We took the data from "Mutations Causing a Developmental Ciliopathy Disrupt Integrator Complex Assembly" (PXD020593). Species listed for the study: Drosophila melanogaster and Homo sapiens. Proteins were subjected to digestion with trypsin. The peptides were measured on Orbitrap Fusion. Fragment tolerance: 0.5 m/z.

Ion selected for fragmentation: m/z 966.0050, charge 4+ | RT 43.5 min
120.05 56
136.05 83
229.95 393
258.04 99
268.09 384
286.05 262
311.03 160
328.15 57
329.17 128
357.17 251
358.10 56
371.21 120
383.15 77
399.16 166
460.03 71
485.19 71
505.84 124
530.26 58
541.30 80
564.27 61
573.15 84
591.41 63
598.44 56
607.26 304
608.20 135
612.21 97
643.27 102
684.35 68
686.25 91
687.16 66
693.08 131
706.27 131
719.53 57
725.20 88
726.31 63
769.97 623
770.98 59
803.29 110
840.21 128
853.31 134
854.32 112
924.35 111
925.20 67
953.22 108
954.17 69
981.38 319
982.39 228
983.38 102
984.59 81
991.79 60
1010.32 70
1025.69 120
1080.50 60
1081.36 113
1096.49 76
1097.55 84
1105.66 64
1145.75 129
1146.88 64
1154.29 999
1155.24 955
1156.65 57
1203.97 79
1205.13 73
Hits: {"YM(ox)PGVEFLGATDSAVPC(cam)AMLLNLAQVLQEQLKPLK": "confident, 99%"}
Modifications: oxidation on M2 and carbamidomethylation on C17
Formula: C173H282N42O51S3
Precursor error: -0.4 ppm
Matched intensity: 36%
Precursor neutral mass: 3859.991 Da
Residues whose order the peaks leave open: Y1-M2, P3-V5, T11-V15, A18-M19, L20-L31, P33-K35
Assigned peaks:
  357.17 y3 +PLK
  485.19 y4 +K
  924.35 y16²⁺
  1025.69 y18²⁺ +AM
  1105.66 y19²⁺ +C(cam)
  1154.29 y20²⁺ +P
  769.97 y20³⁺
  311.03 b2 +YM(ox)
  564.27 b5 +PGV
  693.08 b6 +E
  840.21 b7 +F
  953.22 b8 +L
  1010.32 b9 +G
  505.84 b9²⁺
  1081.36 b10 +A
  541.30 b10²⁺
  120.05 imm(F)
  136.05 imm(Y)
  358.10 y3 isotope
  954.17 b8 isotope